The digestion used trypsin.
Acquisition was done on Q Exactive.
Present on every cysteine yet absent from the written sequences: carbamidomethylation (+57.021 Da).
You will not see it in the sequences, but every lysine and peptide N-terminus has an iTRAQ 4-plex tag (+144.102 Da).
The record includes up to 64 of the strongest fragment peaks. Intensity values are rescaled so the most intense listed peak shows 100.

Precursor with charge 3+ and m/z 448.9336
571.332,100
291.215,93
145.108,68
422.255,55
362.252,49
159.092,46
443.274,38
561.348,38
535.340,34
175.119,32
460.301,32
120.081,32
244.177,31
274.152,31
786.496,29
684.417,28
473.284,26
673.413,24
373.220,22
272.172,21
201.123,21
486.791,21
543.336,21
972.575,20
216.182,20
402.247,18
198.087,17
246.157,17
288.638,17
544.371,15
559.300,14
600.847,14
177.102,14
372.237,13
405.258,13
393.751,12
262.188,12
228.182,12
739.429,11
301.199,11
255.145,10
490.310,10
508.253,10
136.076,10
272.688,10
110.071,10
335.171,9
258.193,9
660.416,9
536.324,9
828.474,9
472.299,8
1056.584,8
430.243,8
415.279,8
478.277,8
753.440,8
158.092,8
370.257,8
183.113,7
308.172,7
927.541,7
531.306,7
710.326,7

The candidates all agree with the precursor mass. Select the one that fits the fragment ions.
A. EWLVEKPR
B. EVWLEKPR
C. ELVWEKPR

Answer B: EVWLEKPR. Matches (b and y ions) = 7 for A, 13 for B and 8 for C.

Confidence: 99%
Peaks accounted for: 145.11 [cleaved tag], 159.09 [immonium W], 175.12 [y1], 274.15 [b1], 786.50 [y5], 673.41 [y4], 373.22 [b2], 272.17 [y2], 486.79 [y6²⁺], 972.58 [y6], 246.16 [a1], 544.37 [y3], 559.30 [b3], 393.75 [y5²⁺], 255.15 [y2-NH3], 272.69 [y3²⁺], 536.32 [y7²⁺], 478.28 [y6-NH3²⁺], 158.09 [y1-NH3], 531.31 [a3]